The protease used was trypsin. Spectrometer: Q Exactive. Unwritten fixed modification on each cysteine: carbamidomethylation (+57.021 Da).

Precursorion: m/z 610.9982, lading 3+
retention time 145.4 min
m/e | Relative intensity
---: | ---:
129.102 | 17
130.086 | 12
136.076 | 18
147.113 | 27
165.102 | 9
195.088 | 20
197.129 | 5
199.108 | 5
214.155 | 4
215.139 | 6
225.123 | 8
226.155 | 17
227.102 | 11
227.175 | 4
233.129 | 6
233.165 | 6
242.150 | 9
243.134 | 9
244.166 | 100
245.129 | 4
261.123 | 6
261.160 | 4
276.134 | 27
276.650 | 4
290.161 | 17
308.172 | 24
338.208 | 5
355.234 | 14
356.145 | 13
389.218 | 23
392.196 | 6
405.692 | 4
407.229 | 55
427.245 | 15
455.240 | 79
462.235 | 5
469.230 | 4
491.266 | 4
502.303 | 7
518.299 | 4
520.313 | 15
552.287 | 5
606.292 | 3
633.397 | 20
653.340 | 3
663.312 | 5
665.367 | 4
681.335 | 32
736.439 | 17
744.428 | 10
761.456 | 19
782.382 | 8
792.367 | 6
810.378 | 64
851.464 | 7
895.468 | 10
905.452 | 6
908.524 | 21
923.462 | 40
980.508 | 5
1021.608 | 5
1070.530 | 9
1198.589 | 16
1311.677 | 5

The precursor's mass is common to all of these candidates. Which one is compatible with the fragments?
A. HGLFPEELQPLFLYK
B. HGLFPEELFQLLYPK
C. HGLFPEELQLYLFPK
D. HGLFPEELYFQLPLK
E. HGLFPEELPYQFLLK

B: HGLFPEELFQLLYPK.

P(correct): 0.99
Interpreted peaks: 129.102 = y1-H2O | 130.086 = y1-NH3 | 136.076 = imm. Y | 147.113 = y1 | 195.088 = b2 | 199.108 = int PE-CO | 214.155 = int QL-CO | 215.139 = int EL-CO | 225.123 = int EL-H2O | 226.155 = y2-H2O | 227.102 = int PE | 227.175 = int LL | 233.129 = int YP-CO | 233.165 = int LF-CO | 242.150 = int QL | 243.134 = int EL | 244.166 = y2 | 245.129 = int FP | 261.123 = int YP | 261.160 = int LF | 276.134 = int FQ | 276.650 = b5++ | 290.161 = b3-H2O | 308.172 = b3 | 355.234 = int QLL | 356.145 = int PEE | 389.218 = y3-H2O | 405.692 = b7++ | 407.229 = y3 | 427.245 = a4 | 455.240 = b4 | 462.235 = b8++ | 469.230 = int PEEL | 502.303 = y4-H2O | 518.299 = int QLLY | 520.313 = y4 | 633.397 = y5 | 653.340 = a6 | 681.335 = b6 | 744.428 = y6-NH3 | 761.456 = y6 | 782.382 = a7 | 792.367 = b7-H2O | 810.378 = b7 | 895.468 = a8 | 905.452 = b8-H2O | 908.524 = y7 | 923.462 = b8 | 1021.608 = y8 | 1070.530 = b9 | 1198.589 = b10 | 1311.677 = b11